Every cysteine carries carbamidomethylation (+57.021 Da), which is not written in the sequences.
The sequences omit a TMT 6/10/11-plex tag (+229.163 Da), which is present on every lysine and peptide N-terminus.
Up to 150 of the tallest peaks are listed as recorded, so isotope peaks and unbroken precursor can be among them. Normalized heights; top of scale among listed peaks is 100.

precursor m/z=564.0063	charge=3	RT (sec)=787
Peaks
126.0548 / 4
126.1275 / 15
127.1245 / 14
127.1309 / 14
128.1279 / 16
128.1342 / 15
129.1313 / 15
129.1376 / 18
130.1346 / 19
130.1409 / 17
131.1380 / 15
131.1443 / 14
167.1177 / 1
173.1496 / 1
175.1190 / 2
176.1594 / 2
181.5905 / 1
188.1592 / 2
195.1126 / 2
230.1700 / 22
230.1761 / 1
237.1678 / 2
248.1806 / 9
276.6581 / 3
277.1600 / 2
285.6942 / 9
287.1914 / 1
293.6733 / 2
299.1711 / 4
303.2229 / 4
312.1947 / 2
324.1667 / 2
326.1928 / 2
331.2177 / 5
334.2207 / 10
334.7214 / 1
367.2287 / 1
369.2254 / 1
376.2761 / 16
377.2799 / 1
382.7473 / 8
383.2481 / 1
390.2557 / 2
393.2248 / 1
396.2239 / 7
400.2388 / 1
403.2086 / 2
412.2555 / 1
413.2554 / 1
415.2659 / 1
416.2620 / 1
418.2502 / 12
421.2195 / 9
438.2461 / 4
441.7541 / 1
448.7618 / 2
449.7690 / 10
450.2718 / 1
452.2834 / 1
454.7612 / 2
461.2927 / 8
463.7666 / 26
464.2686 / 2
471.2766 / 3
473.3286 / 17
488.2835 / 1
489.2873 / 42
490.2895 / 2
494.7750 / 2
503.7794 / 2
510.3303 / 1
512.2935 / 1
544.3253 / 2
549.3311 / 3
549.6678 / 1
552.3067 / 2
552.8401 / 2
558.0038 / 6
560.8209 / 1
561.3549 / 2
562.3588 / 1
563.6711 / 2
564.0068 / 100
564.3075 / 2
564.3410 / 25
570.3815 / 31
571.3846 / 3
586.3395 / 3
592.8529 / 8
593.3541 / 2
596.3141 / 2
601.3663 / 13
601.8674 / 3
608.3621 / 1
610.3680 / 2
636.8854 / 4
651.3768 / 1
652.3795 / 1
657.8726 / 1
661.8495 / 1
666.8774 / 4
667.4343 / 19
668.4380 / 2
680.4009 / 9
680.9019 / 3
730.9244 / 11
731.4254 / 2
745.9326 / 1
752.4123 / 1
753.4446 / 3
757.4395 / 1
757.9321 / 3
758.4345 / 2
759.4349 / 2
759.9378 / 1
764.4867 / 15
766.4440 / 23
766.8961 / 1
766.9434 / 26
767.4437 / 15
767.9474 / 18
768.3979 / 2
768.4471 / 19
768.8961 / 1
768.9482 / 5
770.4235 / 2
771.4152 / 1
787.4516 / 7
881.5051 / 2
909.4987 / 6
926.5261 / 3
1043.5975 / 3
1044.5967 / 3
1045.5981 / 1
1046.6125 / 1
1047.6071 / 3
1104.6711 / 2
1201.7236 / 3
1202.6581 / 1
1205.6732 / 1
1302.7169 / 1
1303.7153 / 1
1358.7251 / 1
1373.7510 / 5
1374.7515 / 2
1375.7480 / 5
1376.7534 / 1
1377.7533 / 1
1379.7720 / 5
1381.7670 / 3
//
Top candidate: TSAPPSRPPPPK
Estimated confidence: firm
Elemental formula: C71[13C]8H130N18[15N]2O20
Bond coverage: 10 of 11
Measured neutral mass: 1688.997 Da
Order not shown by the fragments: P5-S6
What each peak is: 126.1275 reporter, 127.1245 reporter, 127.1309 reporter, 128.1279 reporter, 128.1342 reporter, 129.1313 reporter, 129.1376 reporter, 130.1346 reporter, 130.1409 reporter, 131.1380 reporter, 131.1443 reporter, 167.1177 internal PP-CO, 195.1126 internal PP, 230.1700 whole tag, 237.1678 y2++, 285.6942 y3++, 303.2229 a1, 331.2177 b1, 334.2207 y4++, 334.7214 y4++ isotope, 376.2761 y1, 377.2799 y1 isotope, 382.7473 y5++, 383.2481 y5++ isotope, 390.2557 a2, 400.2388 b2-H2O, 418.2502 b2, 438.2461 internal PPSR, 452.2834 y6-NH3++, 454.7612 b7-H2O++, 461.2927 a3, 463.7666 b7++, 464.2686 b7++ isotope, 471.2766 b3-H2O, 473.3286 y2, 489.2873 b3, 490.2895 b3 isotope, 503.7794 b8-NH3++, 512.2935 b8++, 544.3253 y8-NH3++, 552.3067 b9-NH3++, 552.8401 y8++, 558.0038 precursor-H2O+++, 560.8209 b9++, 564.0068 precursor+++, 564.3410 precursor+++ isotope, 570.3815 y3, 571.3846 y3 isotope, 586.3395 b4, 592.8529 y9-NH3++, 593.3541 y9-NH3++ isotope, 601.3663 y9++, 601.8674 y9++ isotope, 636.8854 y10++, 657.8726 b11++, 667.4343 y4, 668.4380 y4 isotope, 680.4009 y11++, 680.9019 y11++ isotope, 752.4123 b6-H2O, 764.4867 y5, 770.4235 b6, 909.4987 b7-NH3, 926.5261 b7, 1104.6711 y8, 1201.7236 y9

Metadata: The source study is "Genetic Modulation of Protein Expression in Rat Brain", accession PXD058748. The sample material stems from Rattus norvegicus. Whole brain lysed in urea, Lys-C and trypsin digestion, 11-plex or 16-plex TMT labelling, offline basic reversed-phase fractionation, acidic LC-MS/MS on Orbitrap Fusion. The sample: material: whole brain. Protease for the digest: trypsin. The instrument in this experiment was Orbitrap Fusion; ions were fragmented by HCD.